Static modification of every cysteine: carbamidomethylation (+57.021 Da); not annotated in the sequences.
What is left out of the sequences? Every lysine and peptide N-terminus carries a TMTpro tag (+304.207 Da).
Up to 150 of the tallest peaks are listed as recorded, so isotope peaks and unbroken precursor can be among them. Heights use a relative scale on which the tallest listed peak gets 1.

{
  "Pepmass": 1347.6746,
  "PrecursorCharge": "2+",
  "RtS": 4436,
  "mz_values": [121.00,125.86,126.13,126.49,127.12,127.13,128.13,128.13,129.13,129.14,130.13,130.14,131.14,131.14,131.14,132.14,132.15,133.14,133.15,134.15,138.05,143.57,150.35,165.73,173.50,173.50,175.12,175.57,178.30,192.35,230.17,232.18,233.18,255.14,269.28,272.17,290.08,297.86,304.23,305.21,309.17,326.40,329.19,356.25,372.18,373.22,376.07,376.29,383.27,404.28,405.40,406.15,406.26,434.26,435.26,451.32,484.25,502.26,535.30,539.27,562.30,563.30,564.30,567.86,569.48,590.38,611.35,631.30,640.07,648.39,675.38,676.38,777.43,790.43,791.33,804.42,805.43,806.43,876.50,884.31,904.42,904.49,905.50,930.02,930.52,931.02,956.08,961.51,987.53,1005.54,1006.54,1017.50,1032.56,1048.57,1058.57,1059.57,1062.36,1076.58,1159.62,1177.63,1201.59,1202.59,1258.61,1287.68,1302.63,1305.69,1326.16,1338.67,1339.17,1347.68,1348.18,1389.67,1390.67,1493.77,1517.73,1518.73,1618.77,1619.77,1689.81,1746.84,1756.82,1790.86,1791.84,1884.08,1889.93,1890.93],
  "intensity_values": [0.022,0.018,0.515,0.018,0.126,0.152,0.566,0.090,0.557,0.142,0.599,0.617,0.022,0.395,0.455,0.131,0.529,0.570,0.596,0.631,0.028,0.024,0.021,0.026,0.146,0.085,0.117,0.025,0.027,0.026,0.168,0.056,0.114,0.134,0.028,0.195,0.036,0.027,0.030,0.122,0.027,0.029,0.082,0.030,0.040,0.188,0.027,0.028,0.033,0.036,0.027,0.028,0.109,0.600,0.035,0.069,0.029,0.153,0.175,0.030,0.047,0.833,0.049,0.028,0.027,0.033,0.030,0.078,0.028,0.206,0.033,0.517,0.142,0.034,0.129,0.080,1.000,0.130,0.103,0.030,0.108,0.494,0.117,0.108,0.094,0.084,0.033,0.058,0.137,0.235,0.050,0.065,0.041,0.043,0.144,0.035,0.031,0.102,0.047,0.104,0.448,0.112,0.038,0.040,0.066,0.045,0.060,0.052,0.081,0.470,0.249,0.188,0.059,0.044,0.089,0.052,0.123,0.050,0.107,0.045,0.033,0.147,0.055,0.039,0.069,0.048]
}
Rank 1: EEIEVTATQSTPSLLCEETPR (0.99)
Chemical formula: C107[13C]7H189N27[15N]2O43S
Calculated mass: 2693.3390 Da
Precursor error: -1.6 ppm
Matched intensity: 87%
Cleavages seen: 19 of 20
Protein: Microtubule-associated protein (Map4, A0A8I5ZRQ1)
Residues: 469-489
Protein's organism: Rattus norvegicus
Neutral mass: 2693.335 Da
Ion assignments:
126.13	tag reporter
127.12	tag reporter
127.13	tag reporter
128.13	tag reporter
128.13	tag reporter
129.13	tag reporter
129.14	tag reporter
130.13	tag reporter
130.14	tag reporter
131.14	tag reporter
131.14	tag reporter
131.14	tag reporter
132.14	tag reporter
132.15	tag reporter
133.14	tag reporter
133.15	tag reporter
134.15	tag reporter
175.12	y1
255.14	y2-NH3
272.17	y2
290.08	int. CE
305.21	tag ion
372.18	int. EIE
373.22	y3
406.26	a1
434.26	b1
435.26	b1 isotope
484.25	y4-H2O
502.26	y4
535.30	a2
563.30	b2
564.30	b2 isotope
631.30	y5
648.39	a3
676.38	b3
777.43	a4
791.33	y6
805.43	b4
806.43	b4 isotope
876.50	a5
904.42	y7
904.49	b5
905.50	b5 isotope
987.53	b6-H2O
1005.54	b6
1006.54	b6 isotope
1017.50	y8
1058.57	b7-H2O
1059.57	b7-H2O isotope
1076.58	b7
1159.62	b8-H2O
1177.63	b8
1201.59	y10
1202.59	y10 isotope
1287.68	b9-H2O
1302.63	y11
1305.69	b9
1338.67	p-H2O^2+
1339.17	p-H2O^2+ isotope
1347.68	p^2+
1348.18	p^2+ isotope
1389.67	y12
1390.67	y12 isotope
1493.77	b11
1517.73	y13
1518.73	y13 isotope
1618.77	y14
1619.77	y14 isotope
1689.81	y15
1790.86	y16
1889.93	y17
1890.93	y17 isotope

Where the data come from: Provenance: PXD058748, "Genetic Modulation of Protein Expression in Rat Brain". Sample source (organism): Rattus norvegicus. Sample details: material: whole brain. Enzymatic digestion was performed using trypsin. Acquisition details: instrument Orbitrap Fusion, fragmentation HCD.